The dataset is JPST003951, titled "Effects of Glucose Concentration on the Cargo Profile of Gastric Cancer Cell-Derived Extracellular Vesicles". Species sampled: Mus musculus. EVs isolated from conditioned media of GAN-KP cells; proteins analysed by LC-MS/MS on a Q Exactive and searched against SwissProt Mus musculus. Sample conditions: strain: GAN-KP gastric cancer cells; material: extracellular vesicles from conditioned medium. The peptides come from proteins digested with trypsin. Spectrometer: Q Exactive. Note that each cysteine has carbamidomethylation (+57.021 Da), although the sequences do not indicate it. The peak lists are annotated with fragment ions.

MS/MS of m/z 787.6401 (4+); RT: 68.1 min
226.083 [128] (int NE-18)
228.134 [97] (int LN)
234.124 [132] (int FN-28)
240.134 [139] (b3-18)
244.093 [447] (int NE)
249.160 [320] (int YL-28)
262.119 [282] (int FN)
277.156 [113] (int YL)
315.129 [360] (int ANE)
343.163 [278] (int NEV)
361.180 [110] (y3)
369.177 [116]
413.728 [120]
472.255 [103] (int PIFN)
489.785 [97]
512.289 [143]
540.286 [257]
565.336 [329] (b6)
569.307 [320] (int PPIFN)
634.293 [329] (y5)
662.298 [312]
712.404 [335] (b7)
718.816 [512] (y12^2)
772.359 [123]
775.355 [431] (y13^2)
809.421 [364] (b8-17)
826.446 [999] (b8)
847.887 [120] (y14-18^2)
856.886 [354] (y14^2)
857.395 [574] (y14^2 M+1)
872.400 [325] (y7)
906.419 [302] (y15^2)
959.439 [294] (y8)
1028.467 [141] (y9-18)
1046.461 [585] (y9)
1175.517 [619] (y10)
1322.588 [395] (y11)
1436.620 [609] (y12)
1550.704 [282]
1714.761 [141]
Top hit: VTGPPIFNPVANEVYLNFESSTHCLADR (0.99)
Modifications: only the fixed ones; Chemical formula: C140H211N37O44S; Calculated monoisotopic mass: 3146.5131 Da; Bonds covered: 14 of 27; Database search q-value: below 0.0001; Protein match: Cation-independent mannose-6-phosphate receptor (Igf2r, Q07113); Protein positions: 1720-1747; Species: Mus musculus; Observed mass: 3146.531 Da; Order not shown by the fragments: V1-I6, P9-E13, T22-H23, C24-L25, A26-R28